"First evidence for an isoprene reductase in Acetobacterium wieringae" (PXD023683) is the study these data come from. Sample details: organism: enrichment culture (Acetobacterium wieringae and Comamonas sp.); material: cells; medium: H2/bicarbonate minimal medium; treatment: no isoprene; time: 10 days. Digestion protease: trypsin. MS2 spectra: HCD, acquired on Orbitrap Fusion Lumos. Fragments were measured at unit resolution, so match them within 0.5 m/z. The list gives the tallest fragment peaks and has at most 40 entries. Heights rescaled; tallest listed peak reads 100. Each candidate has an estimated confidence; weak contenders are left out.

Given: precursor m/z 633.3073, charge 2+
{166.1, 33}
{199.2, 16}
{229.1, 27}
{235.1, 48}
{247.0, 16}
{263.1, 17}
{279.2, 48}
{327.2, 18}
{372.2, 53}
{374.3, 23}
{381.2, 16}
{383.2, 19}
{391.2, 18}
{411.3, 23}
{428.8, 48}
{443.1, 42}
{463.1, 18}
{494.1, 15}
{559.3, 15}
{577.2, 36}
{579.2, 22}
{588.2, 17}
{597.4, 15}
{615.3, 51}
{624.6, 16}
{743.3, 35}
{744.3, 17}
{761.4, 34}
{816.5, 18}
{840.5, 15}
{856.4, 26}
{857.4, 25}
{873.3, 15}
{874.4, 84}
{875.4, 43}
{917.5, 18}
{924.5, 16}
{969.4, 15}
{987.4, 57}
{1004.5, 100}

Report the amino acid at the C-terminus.
Phenylalanine, i.e. F.

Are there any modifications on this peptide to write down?
Yes. Present: oxidation on M3.

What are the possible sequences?
ADM(ox)ENPSLLLF 99%

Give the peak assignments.
166.1 = y1 +F | 279.2 = y2 +L | 463.1 = b4 | 577.2 = b5 +N | 874.4 = b8 +PSL | 987.4 = b9 +L | 374.3 = y3-H2O | 743.3 = b7-H2O | 856.4 = b8-H2O | 969.4 = b9-H2O | 744.3 = b7-H2O isotope | 875.4 = b8 isotope

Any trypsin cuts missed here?
No.